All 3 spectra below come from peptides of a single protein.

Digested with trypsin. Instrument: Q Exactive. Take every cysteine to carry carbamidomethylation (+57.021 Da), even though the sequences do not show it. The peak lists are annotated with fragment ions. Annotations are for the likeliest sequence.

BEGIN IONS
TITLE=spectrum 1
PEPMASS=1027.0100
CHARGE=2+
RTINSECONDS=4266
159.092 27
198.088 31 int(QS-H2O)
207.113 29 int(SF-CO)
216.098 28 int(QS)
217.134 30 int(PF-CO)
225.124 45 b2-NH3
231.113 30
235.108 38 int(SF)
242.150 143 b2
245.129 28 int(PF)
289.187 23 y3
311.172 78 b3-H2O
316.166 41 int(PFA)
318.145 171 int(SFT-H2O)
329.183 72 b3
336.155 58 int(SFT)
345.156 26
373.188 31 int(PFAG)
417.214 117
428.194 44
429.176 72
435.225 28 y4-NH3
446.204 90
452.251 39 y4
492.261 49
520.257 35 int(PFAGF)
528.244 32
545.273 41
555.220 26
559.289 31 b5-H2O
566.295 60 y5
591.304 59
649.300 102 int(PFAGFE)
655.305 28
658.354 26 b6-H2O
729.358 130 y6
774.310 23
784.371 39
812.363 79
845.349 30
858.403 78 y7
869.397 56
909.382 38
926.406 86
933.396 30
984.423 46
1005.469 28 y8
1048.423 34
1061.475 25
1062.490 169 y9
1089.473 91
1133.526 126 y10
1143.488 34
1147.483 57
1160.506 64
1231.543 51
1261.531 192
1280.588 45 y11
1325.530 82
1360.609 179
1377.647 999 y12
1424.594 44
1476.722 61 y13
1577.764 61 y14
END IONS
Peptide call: IQSFTVPFAGFEYNYAAK (very high, 99%)
Likely co-fragmented peptide: DSAGNWVNYDYDWM[+15.9949]FR/2 at m/z 1027.92, with y4 655.305, y6 933.396, y7 1048.423, y9 1325.530, y10 1424.594

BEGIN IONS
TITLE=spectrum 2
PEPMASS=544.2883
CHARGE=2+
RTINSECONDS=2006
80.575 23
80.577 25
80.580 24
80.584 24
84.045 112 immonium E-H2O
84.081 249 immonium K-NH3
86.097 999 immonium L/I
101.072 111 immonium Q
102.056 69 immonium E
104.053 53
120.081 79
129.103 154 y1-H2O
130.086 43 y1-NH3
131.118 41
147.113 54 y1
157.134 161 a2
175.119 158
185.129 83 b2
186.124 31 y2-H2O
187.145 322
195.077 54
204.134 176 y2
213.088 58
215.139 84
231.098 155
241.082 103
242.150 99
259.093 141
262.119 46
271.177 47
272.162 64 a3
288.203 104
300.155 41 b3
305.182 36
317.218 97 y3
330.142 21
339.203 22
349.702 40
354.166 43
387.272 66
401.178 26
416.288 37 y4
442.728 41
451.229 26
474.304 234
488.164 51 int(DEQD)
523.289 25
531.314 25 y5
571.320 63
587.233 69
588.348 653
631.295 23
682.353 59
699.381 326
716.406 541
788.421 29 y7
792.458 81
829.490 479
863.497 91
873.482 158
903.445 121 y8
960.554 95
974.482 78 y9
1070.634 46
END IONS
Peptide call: LADEQDVIGK (very high, 98%)
Likely co-fragmented peptide: EELQNSVIR/2 at m/z 544.29, with y1 175.119, b2 259.093, y2 288.203, y3 387.272, y4 474.304, y5 588.348, y6 716.406, y7 829.490

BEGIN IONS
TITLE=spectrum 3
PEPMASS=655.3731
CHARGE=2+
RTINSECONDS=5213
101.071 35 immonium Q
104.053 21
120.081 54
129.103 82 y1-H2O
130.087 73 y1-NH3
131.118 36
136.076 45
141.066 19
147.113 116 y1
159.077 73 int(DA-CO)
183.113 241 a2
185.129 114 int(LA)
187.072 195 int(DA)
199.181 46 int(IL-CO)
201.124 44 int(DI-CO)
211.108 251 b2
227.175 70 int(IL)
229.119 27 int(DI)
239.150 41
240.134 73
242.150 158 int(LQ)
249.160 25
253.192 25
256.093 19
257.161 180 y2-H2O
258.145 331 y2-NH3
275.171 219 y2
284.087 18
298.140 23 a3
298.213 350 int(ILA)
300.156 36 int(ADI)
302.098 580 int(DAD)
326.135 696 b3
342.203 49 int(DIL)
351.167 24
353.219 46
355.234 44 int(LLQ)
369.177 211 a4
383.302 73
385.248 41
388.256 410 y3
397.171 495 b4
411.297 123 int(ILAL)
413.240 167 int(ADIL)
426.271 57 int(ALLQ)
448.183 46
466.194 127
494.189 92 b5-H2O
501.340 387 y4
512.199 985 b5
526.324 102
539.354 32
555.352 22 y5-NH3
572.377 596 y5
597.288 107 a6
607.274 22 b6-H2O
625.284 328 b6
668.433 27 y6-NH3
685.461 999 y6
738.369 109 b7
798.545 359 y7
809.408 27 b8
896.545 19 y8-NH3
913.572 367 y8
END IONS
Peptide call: [-17.0265]-QVDADILALLQK (very high, 99%)

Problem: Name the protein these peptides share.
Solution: Glucose-6-phosphate isomerase (pgi, A0A0B7H033, Treponema phagedenis).

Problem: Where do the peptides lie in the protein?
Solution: IQSFTVPFAGFEYNYAAK (36-53), QVDADILALLQK (54-65), LADEQDVIGK (66-75).

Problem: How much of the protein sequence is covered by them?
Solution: Residues covered: 40; residues in the protein: 525; coverage: 8%.